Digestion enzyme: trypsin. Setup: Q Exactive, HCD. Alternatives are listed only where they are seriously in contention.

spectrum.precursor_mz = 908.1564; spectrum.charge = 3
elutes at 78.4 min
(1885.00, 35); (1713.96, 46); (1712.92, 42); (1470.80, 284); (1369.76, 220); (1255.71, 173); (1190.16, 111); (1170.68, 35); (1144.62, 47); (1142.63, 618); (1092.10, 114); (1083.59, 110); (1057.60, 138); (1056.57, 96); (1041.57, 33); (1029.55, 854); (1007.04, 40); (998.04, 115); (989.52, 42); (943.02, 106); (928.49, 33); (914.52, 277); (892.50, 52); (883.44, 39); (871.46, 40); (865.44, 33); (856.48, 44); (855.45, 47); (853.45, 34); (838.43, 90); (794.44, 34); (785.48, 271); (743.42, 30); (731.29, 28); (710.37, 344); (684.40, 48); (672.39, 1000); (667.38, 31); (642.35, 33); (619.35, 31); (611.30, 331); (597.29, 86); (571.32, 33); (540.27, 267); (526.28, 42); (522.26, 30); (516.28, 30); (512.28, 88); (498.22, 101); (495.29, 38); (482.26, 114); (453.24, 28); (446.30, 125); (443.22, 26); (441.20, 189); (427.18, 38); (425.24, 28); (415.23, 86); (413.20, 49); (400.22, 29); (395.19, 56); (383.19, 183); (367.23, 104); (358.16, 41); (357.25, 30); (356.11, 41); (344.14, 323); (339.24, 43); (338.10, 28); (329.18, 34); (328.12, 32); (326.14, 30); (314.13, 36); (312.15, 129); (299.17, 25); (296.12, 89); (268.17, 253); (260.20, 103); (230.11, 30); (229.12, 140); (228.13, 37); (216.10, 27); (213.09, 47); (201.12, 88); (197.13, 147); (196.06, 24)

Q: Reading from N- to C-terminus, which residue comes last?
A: That is lysine (K).

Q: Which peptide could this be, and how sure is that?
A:
1. LDDPVAVQTAK[+114.0429]TNLLDELPESVLK	almost certain, 99%

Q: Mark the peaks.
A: 260.20 = y2; 446.30 = y4; 672.39 = y6; 785.48 = y7; 914.52 = y8; 1029.55 = y9; 1142.63 = y10; 1255.71 = y11; 1369.76 = y12; 1470.80 = y13; 1712.92 = y14; 892.50 = y15++; 943.02 = y16++; 1007.04 = y17++; 1056.57 = y18++; 1092.10 = y19++; 1190.16 = y21++; 229.12 = b2; 344.14 = b3; 441.20 = b4; 540.27 = b5; 611.30 = b6; 710.37 = b7; 838.43 = b8; 619.35 = y11-H2O++; 998.04 = y17-H2O++; 1083.59 = y19-NH3++; 326.14 = b3-H2O; 522.26 = b5-H2O; 201.12 = a2; 413.20 = a4; 197.13 = PV internal; 213.09 = DP internal; 216.10 = TN internal; 228.13 = VQ internal; 230.11 = QT internal; 268.17 = PVA internal; 296.12 = PES-H2O internal; 299.17 = AVQ internal; 312.15 = DPV internal; 314.13 = PES internal; 328.12 = DDP internal; 329.18 = VQT internal; 358.16 = LDE internal; 367.23 = PVAV internal; 383.19 = DPVA internal; 400.22 = AVQT internal; 415.23 = TAK[+114.0429] internal; 427.18 = DDPV internal; 495.29 = PVAVQ internal; 516.28 = TAK[+114.0429]T internal; 571.32 = K[+114.0429]TNL internal

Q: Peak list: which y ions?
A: y2, y4, y6, y7, y8, y9, y10, y11, y12, y13, y14, y15, y16, y17, y18, y19 and y21.

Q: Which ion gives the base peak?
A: You are looking at y6 at m/z 672.39, which corresponds to the last 6 residues (PESVLK), charge 1+.

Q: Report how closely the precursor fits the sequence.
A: The error is +1.4 ppm, given a calculated m/z of 908.1552.

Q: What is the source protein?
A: Serine/threonine-protein kinase VRK2 (Vrk2, Q8BN21), residues 254 to 277.